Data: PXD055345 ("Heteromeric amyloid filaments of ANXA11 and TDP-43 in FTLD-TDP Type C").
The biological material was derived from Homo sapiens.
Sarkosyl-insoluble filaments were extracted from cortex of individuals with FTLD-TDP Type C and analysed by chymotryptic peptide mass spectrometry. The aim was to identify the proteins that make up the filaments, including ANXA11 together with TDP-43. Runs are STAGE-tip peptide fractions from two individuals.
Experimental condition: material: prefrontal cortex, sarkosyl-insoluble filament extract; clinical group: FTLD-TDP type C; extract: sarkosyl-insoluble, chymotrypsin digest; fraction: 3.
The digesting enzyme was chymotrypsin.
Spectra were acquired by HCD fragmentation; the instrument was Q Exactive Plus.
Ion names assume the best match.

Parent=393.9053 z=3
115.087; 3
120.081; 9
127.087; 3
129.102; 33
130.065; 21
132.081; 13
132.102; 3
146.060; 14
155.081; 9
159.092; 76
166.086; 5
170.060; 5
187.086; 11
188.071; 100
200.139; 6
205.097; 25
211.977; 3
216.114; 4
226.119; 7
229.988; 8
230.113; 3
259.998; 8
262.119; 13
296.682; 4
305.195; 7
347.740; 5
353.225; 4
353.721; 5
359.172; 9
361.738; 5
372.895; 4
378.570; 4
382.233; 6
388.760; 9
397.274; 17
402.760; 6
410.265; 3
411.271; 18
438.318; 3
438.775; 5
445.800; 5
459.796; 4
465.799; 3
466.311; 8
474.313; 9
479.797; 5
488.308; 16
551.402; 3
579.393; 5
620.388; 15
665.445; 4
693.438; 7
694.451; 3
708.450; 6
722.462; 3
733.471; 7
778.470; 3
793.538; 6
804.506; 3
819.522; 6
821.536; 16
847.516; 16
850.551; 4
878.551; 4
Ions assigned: y1+ +W (205.097), y2+ +G (262.119), y3+ +P (359.172), b5++ (305.195), b6+ +L (722.462), b6++ (361.738), b7+ +V (821.536), b7++ (411.271), b8++ +P (459.796), b9++ +G (488.308), y1-H2O+ (187.086), b2-NH3+ (226.119), b5-NH3++ (296.682), b6-NH3++ (353.225), b7-NH3+ (804.506), b7-NH3++ (402.760), b9-NH3++ (479.797), a7+ (793.538), internal PRLV (466.311), internal PRLVPG (620.388), imm W (159.092)
Peptide matches:
- KNIPRLVPGW, high
Monoisotopic mass: 1178.6924 Da
Precursor mass error: +1.4 ppm
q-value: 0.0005
Observed mass: 1178.694 Da
Specificity: one end was not made by the enzyme
Residues whose order the peaks leave open: K1-R5